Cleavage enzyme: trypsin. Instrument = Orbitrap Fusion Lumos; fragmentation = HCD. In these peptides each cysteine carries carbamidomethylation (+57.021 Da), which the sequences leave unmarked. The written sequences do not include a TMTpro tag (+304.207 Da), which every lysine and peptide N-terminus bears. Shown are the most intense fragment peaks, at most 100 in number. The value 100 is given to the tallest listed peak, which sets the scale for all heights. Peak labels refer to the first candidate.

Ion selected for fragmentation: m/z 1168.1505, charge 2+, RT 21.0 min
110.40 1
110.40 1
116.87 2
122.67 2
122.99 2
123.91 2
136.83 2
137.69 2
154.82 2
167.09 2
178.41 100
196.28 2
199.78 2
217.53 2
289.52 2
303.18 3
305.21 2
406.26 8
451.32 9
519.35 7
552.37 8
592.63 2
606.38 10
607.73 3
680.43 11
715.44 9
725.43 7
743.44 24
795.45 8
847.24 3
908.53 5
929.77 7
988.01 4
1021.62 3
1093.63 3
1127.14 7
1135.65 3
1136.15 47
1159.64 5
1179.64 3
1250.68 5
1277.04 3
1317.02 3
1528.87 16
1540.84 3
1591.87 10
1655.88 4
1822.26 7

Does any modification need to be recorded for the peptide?
Yes. To be listed: oxidation on M8.

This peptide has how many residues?
15 residues in total.

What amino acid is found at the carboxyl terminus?
K, that is, lysine.

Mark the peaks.
whole tag at 305.21, b1 at 406.26, y1 at 451.32, b2 at 519.35, y2 at 552.37, b3 at 606.38, y3 at 680.43, a4 at 715.44, b4-H2O at 725.43, b4 at 743.44, y4 at 795.45, y5 at 908.53, y6 at 1021.62, parent-CH4SO^2 at 1136.15, parent-NH3^2 at 1159.64, b8-CH4SO at 1179.64, b9-CH4SO at 1250.68, y11-CH4SO at 1528.87, b11 at 1540.84, b12-CH4SO at 1591.87, b12 at 1655.88

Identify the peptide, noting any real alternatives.
TLSHPQQM(ox)ALLDQTK
Chance of being right: 0.99
Other contenders: n/a

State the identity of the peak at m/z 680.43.
m/z 680.43 represents y3, namely the last 3 residues (QTK), charge 1+.

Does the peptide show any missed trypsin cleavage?
No missed cleavages.

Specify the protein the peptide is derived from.
Talin-1 (TLN1, Q9Y490), residues 1752 to 1766.

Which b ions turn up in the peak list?
b1, b2, b3, b4, b11 and b12.